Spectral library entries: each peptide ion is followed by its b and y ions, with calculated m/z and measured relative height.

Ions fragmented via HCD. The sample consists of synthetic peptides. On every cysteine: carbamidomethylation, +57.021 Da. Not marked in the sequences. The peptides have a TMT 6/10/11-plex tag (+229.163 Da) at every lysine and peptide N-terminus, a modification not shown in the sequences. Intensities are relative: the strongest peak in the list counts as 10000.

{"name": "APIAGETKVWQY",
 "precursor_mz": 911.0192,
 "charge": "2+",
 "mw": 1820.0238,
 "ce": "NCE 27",
 "peakList": [[301.207,7271,"b1"],[511.344,909,"b3"],[582.381,909,"b4"],[613.879,1818,"b8++"],[663.413,5454,"b9++"],[756.453,4546,"b10++"],[760.919,2727,"y11++"],[820.482,8184,"b11++"],[1053.593,909,"y6"],[1239.657,1818,"y8"],[1310.694,1818,"y9"],[1520.831,10000,"y11"]]}

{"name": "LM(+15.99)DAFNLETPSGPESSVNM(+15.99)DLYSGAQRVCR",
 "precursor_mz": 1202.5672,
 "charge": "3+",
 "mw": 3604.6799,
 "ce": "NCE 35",
 "peakList": [[175.119,1379,"y1"],[335.150,345,"y2"],[343.254,2069,"b1"],[423.722,862,"y7++"],[434.218,517,"y3"],[467.238,345,"y8++"],[490.290,172,"b2"],[548.769,517,"y9++"],[605.317,10000,"b3"],[662.825,517,"y11++"],[676.354,690,"b4"],[823.422,690,"b5"],[846.436,345,"y7"],[886.414,345,"y15++"],[929.930,517,"y16++"],[937.465,1207,"b6"],[1050.549,862,"b7"],[1071.489,345,"y19++"],[1096.532,172,"y9"],[1163.531,517,"y21++"],[1179.592,1207,"b8"],[1209.616,1207,"y10"],[1214.055,690,"y22++"],[1278.576,172,"y23++"],[1280.639,1207,"b9"],[1464.724,172,"b11"],[1501.193,345,"y27++"]]}

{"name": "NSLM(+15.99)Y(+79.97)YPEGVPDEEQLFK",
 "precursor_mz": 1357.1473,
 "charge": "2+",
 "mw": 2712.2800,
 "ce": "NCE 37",
 "peakList": [[344.213,4199,"b1"],[376.276,7500,"y1"],[431.245,5298,"b2"],[523.344,6299,"y2"],[544.329,5801,"b3"],[636.428,3301,"y3"],[691.365,2700,"b4"],[764.487,2900,"y4"],[893.529,2000,"y5"],[934.394,1600,"b5"],[1022.572,3401,"y6"],[1097.458,2100,"b6"],[1137.599,600,"y7"],[1234.652,10000,"y8"],[1323.553,500,"b8"],[1333.720,600,"y9"],[1380.574,400,"b9"],[1390.742,1899,"y10"],[1479.643,1000,"b10"],[1616.837,3301,"y12"],[1779.900,600,"y13"]]}

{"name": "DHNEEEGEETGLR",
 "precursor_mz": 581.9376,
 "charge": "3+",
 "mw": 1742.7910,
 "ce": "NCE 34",
 "peakList": [[175.119,1100,"y1"],[241.632,1600,"b2++"],[288.203,200,"y2"],[298.653,8101,"b3++"],[345.197,900,"b1"],[345.224,1000,"y3"],[363.174,10000,"b4++"],[427.696,7100,"b5++"],[446.272,3000,"y4"],[482.256,5498,"b2"],[492.217,3201,"b6++"],[520.728,1500,"b7++"],[575.315,3201,"y5"],[585.249,900,"b8++"],[596.299,1300,"b3"],[649.770,300,"b9++"],[700.294,100,"b10++"],[704.357,1300,"y6"],[725.342,900,"b4"],[761.379,6299,"y7"],[854.384,700,"b5"],[890.421,3701,"y8"],[983.427,400,"b6"],[1019.464,2100,"y9"],[1040.448,100,"b7"],[1148.507,600,"y10"]]}

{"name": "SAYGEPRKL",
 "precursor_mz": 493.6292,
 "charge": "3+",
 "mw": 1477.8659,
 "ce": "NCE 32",
 "peakList": [[317.202,100,"b1"],[371.760,10000,"y4++"],[388.239,200,"b2"],[489.360,200,"y2"],[551.303,100,"b3"],[608.324,300,"b4"],[737.367,1200,"b5"]]}

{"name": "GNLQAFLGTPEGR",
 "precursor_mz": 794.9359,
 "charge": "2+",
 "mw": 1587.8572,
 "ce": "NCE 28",
 "peakList": [[175.119,1600,"y1"],[232.140,10000,"y2"],[287.192,1899,"b1"],[401.235,3601,"b2"],[458.236,3501,"y4"],[514.319,2700,"b3"],[616.305,3301,"y6"],[642.377,4399,"b4"],[713.414,3601,"b5"],[729.389,3101,"y7"],[860.483,3501,"b6"],[876.457,2600,"y8"],[947.495,2800,"y9"],[973.567,4099,"b7"],[1030.588,1700,"b8"],[1075.553,2200,"y10"],[1131.636,5298,"b9"],[1188.637,1500,"y11"],[1357.731,3501,"b11"]]}

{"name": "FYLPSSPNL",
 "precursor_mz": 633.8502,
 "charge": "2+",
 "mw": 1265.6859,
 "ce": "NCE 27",
 "peakList": [[132.102,200,"y1"],[246.145,1000,"y2"],[343.198,10000,"y3"],[377.239,300,"b1"],[430.230,1100,"y4"],[540.302,1300,"b2"],[614.314,1200,"y6"],[653.386,7300,"b3"],[750.439,200,"b4"],[837.471,2100,"b5"],[924.503,8901,"b6"],[1135.599,300,"b8"]]}

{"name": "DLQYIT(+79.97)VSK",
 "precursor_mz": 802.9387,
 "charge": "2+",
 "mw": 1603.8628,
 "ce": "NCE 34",
 "peakList": [[345.197,8999,"b1"],[376.276,10000,"y1"],[458.281,5200,"b2"],[463.308,6699,"y2"],[562.376,4299,"y3"],[586.340,9800,"b3"],[749.403,7300,"b4"],[862.487,3601,"b5"]]}

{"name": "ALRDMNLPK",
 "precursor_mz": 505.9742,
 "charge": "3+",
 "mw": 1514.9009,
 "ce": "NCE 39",
 "peakList": [[237.168,1899,"y2++"],[285.700,500,"b3++"],[301.207,400,"b1"],[343.213,2300,"b4++"],[376.276,2500,"y1"],[408.734,200,"b5++"],[414.291,600,"b2"],[465.755,2300,"b6++"],[473.328,10000,"y2"],[522.297,1100,"b7++"],[570.823,500,"b8++"],[586.413,600,"y3"],[608.358,300,"y8++"],[685.419,200,"b4"],[700.456,300,"y4"],[816.460,100,"b5"],[831.496,400,"y5"],[930.503,500,"b6"],[946.523,200,"y6"],[1043.587,400,"b7"]]}

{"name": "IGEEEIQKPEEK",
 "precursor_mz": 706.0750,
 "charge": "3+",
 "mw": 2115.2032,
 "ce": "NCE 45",
 "peakList": [[343.254,4399,"b1"],[376.276,5098,"y1"],[400.276,2300,"b2"],[505.318,3701,"y2"],[529.318,4500,"b3"],[544.839,600,"y5++"],[608.869,300,"y6++"],[634.361,1400,"y3"],[658.361,4800,"b4"],[665.411,200,"y7++"],[693.406,400,"b8++"],[729.932,100,"y8++"],[731.414,10000,"y4"],[787.404,7998,"b5"],[806.453,100,"b10++"],[887.485,200,"y11++"],[900.488,2200,"b6"],[1028.546,1899,"b7"],[1088.672,300,"y5"]]}

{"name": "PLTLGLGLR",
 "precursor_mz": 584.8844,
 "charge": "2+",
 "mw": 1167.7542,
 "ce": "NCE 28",
 "peakList": [[175.119,10000,"y1"],[440.307,2900,"b2"],[515.330,2700,"y5"],[541.355,2700,"b3"],[628.414,1899,"y6"],[654.439,2000,"b4"],[711.460,2200,"b5"],[729.462,3301,"y7"],[824.544,2700,"b6"],[842.546,1600,"y8"],[881.566,5000,"b7"],[994.650,3799,"b8"]]}

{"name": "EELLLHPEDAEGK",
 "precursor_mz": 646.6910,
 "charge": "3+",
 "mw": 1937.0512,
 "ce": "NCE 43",
 "peakList": [[359.213,1600,"b1"],[376.276,1300,"y1"],[433.297,5098,"y2"],[482.787,200,"b6++"],[487.753,200,"y7++"],[488.255,6602,"b2"],[562.340,2000,"y3"],[601.339,10000,"b3"],[633.377,2500,"y4"],[714.424,9702,"b4"],[748.404,2000,"y5"],[827.508,2900,"b5"],[877.446,1100,"y6"],[964.567,100,"b6"],[974.499,1400,"y7"]]}